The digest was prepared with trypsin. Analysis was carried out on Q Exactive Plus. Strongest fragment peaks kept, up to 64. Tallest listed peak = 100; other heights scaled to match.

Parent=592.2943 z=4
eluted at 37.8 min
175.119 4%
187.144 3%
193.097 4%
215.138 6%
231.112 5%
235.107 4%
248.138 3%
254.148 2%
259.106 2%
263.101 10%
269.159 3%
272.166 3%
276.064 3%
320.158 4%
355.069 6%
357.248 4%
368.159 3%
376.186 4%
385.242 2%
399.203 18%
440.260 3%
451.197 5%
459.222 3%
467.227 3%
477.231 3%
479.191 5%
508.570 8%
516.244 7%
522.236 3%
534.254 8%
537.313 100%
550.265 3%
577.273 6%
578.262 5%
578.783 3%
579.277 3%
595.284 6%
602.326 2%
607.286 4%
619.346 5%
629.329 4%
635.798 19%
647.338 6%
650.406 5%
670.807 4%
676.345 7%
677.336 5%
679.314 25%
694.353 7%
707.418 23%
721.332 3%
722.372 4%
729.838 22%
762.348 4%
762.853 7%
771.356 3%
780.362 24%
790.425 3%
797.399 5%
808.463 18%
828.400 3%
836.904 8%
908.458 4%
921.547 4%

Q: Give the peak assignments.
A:
ion	m/z
y1	175.119
internal-LT-CO	187.144
internal-LT	215.138
a2	248.138
b2-NH3	259.106
internal-GYV	320.158
internal-FGY	368.159
y6^2+	399.203
internal-FGYV	467.227
b4-NH3	479.191
y8^2+	522.236
b5-H2O	577.273
b5-NH3	578.262
y9^2+	578.783
b5	595.284
y10^2+	607.286
y11^2+	635.798
y12-NH3^2+	670.807
b6-H2O	676.345
y12^2+	679.314
b6	694.353
y13-NH3^2+	721.332
y13^2+	729.838
y14-H2O^2+	771.356
y14^2+	780.362
y6	797.399
y15^2+	836.904

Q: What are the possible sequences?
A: QFGYVVLTTSGGIMDHEEARR, probability 0.99
Apparently also in the isolation window: FDLTGLPPAPR (2+), giving b2 263.101, b3 376.186, y4 440.260, b4 477.231, b5 534.254, y5 537.313, b6 647.338, y7 707.418, y8 808.463, y9 921.547